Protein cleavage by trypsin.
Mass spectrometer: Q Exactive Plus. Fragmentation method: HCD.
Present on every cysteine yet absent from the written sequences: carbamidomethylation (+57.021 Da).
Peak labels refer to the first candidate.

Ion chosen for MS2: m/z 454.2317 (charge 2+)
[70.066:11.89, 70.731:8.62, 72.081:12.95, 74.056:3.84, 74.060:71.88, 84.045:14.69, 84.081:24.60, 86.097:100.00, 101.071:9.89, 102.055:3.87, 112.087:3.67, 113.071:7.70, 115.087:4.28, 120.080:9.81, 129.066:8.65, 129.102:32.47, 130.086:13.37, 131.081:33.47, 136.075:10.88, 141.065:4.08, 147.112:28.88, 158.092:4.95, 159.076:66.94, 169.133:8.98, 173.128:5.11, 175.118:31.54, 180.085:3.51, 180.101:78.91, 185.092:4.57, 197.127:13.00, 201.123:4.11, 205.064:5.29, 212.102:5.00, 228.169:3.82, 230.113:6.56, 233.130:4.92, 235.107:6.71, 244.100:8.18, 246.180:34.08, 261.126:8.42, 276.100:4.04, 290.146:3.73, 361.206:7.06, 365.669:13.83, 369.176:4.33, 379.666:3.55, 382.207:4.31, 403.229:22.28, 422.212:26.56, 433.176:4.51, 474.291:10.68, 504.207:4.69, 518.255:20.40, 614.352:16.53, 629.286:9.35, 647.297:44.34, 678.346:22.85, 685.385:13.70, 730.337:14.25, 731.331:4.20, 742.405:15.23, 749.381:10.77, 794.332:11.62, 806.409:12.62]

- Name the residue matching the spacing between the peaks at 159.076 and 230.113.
  The interval measures 71.037 and matches alanine (A), residue mass 71.037.

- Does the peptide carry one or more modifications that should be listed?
  Yes, the peptide has oxidation on M5.

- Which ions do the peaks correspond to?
  147.11 [y1], 246.18 [y2], 361.21 [y3], 474.29 [y4], 678.35 [y6], 749.38 [y7], 806.41 [y8], 159.08 [b2], 230.11 [b3], 129.10 [y1-H2O], 130.09 [y1-NH3], 228.17 [y2-H2O], 614.35 [y6-CH4SO], 685.39 [y7-CH4SO], 742.41 [y8-CH4SO], 141.07 [b2-H2O], 212.10 [b3-H2O], 74.06 [a1], 131.08 [a2], 101.07 [internal GA-CO], 129.07 [internal GA], 205.06 [internal GM(ox)], 233.13 [internal M(ox)L-CO], 261.13 [internal M(ox)L], 276.10 [internal AGM(ox)], 433.18 [internal GM(ox)LD], 72.08 [imm(V)], 84.08 [imm(K-NH3)], 86.10 [imm(L/I)]

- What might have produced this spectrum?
  #1 TGAGM(ox)LDVK, 99%

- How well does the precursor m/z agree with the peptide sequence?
  Theoretical m/z = 454.2313, thus error = +0.9 ppm.

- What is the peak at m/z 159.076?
  The ion b2 gives the peak at m/z 159.076; it corresponds to the first 2 residues (TG), charge 1+.